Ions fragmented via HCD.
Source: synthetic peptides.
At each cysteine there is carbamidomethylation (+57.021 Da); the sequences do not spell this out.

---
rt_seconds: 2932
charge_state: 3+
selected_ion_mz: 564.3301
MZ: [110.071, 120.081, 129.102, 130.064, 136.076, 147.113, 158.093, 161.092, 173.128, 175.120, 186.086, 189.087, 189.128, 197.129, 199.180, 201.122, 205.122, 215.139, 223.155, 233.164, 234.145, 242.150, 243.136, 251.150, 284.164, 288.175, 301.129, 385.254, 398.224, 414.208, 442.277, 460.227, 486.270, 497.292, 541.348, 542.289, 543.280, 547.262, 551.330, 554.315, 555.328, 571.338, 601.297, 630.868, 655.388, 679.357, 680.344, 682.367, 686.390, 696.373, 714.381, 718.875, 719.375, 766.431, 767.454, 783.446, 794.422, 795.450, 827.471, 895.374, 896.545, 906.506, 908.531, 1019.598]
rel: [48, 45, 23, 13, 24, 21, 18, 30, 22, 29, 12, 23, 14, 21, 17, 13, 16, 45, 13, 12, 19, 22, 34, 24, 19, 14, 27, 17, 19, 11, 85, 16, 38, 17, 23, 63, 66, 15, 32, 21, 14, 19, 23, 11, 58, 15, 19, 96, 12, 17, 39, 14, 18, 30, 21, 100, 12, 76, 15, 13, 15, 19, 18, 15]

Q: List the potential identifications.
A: {"HLFVGQLIQNVGPIR": "99%"}

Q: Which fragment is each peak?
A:
- 110.07: immonium H
- 120.08: immonium F
- 158.09: y1-NH3
- 175.12: y1
- 186.09: internal-GQ
- 223.16: a2
- 242.15: internal-QL
- 251.15: b2
- 385.25: y3
- 398.22: b3
- 442.28: y4
- 497.29: b4
- 541.35: y5
- 554.32: b5
- 655.39: y6
- 682.37: b6
- 766.43: y7-NH3
- 767.45: a7
- 783.45: y7
- 795.45: b7
- 896.55: y8
- 908.53: b8

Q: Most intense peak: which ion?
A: The peak at m/z 783.446 belongs to y7, i.e. the last 7 residues (QNVGPIR), charge 1+.

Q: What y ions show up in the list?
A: y1, y3, y4, y5, y6, y7 and y8.